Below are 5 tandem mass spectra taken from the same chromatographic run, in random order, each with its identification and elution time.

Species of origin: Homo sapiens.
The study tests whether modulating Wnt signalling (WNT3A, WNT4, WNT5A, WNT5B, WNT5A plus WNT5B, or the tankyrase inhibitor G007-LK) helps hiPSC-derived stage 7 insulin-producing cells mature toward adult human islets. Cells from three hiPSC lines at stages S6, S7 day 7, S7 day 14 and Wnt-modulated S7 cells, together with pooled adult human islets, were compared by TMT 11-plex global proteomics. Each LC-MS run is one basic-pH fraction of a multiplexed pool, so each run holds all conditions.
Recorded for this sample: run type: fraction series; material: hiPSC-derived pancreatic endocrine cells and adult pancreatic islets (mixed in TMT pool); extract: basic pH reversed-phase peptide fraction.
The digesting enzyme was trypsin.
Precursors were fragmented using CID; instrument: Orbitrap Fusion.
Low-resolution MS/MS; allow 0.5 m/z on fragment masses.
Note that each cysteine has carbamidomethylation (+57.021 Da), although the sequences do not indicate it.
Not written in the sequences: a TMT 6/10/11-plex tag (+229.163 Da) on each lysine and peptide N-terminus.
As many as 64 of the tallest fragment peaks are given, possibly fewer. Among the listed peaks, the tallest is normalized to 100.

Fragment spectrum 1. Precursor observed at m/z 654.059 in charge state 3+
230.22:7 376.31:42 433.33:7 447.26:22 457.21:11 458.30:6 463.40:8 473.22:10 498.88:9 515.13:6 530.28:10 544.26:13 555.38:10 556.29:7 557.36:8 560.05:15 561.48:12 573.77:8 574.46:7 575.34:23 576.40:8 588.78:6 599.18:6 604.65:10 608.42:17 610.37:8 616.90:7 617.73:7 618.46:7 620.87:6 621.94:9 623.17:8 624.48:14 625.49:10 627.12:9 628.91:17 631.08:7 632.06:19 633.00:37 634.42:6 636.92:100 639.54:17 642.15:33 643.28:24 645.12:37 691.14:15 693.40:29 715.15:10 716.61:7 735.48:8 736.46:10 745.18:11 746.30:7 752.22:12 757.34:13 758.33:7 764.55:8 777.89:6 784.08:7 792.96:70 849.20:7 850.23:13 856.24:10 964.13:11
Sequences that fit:
1. ITITVVCAQGLQAK | 99%
Explained peaks: y1 376.31, y2 447.26, y7++ 473.22, y3 575.34, y3 iso1 576.40, b9++ 608.42, b10++ 636.92, b11++ or y11-H2O++ 693.40, b5 or b12++ 757.34, b13-H2O++ 784.08, b13++ 792.96
tR = 133.6 min

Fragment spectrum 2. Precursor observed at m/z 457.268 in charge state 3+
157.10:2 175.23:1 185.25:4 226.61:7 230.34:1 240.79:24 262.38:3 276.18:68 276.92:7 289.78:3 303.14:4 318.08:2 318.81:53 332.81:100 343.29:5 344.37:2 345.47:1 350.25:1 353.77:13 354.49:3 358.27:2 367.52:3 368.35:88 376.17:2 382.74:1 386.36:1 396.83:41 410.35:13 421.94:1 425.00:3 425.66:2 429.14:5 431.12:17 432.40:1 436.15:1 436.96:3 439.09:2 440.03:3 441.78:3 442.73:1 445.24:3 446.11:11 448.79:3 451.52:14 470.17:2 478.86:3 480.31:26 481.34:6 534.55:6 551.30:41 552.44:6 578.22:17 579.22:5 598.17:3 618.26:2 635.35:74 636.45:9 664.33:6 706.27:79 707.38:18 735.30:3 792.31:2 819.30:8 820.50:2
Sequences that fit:
1. LHALAGFQQR | 99%
Explained peaks: b2++ 240.79, b3++ 276.18, y2 303.14, y5++ 318.08, b4++ 332.81, y6++ 353.77, b5++ 368.35, b6++ 396.83, y7++ 410.35, y3 431.12, y8++ 446.11, p-H2O+++ 451.52, b7++ 470.17, b2 480.31, b2 iso1 481.34, b3 551.30, b3 iso1 552.44, y4 578.22, y4 iso1 579.22, y5 635.35, y5 iso1 636.45, b4 664.33, y6 706.27, y6 iso1 707.38, b5 735.30, b6 792.31, y7 819.30, y7 iso1 820.50
tR = 38.8 min

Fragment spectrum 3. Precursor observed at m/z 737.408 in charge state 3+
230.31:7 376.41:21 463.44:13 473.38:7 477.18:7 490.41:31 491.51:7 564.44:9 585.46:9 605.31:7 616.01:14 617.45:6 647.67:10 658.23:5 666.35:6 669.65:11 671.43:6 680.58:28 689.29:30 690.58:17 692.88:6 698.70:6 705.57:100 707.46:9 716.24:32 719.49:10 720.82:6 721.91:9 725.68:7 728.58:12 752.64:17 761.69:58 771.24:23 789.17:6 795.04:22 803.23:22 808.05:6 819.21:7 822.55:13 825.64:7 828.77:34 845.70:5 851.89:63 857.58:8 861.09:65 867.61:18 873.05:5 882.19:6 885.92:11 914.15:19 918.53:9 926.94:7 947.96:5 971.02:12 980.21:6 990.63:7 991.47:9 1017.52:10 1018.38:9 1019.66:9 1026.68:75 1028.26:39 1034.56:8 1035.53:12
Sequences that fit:
1. SCPDAIKEVFDNK | 99%
Explained peaks: y1 376.41, y2-NH3 473.38, b2 477.18, y2 490.41, y2 iso1 491.51, y3 605.31, b7++ 616.01, y7++ 669.65, b8++ 680.58, b4 689.29, y4 752.64, y9++ 761.69, y10++ 819.21, y5 or b11-H2O++ 851.89, b11++ 861.09, y11++ 867.61, y12++ 947.96
tR = 102.0 min

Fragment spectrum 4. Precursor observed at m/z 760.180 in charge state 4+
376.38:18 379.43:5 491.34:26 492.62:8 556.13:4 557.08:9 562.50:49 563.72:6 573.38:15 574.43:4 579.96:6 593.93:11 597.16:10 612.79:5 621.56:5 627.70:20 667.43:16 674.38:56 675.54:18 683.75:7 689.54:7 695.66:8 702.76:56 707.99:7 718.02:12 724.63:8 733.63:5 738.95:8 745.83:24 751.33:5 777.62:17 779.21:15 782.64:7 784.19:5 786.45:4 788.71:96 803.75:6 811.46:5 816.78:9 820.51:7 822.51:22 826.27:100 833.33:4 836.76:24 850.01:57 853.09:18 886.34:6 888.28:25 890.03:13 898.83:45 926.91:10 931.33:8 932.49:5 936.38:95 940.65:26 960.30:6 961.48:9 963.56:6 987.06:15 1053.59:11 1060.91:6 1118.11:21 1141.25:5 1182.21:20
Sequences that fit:
1. RLEEPEEPKVLTPEEQLADK | 99%
Explained peaks: y1 376.38, b4++ 379.43, y2 491.34, b6++ 492.62, b7++ 557.08, y3 562.50, y8++ 579.96, b11+++ 593.93, b12+++ 627.70, b9++ 784.19, y5-NH3 786.45, b16+++ 788.71, y5 803.75, b17+++ 826.27, b18+++ 850.01, b11++ 890.03, b12++ 940.65, b14++ 1053.59, b15++ 1118.11, y16++ 1141.25, b16++ 1182.21
tR = 92.0 min

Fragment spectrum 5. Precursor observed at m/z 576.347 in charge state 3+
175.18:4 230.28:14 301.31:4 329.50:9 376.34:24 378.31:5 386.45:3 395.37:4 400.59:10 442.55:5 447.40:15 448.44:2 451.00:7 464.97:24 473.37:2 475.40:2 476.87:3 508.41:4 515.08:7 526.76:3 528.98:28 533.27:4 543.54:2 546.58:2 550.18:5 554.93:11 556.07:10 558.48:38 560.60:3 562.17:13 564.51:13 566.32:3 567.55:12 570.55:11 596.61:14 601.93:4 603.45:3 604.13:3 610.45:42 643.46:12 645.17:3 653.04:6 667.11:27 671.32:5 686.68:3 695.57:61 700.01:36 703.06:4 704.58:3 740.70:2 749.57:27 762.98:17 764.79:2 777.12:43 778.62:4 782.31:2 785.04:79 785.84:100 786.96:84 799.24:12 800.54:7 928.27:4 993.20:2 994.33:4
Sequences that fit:
1. VLKEQYLGYR | 99%
Explained peaks: y1 175.18, a1 301.31, y3 395.37, b3++ or y6++ 400.59, y7++ or b4++ 464.97, y4 508.41, b5++ 528.98, p-H2O+++ 570.55, b6++ 610.45, y8++ 643.46, b7++ 667.11, y5 671.32, b8++ 695.57, y9++ 700.01, b9++ 777.12, y6 799.24
tR = 56.1 min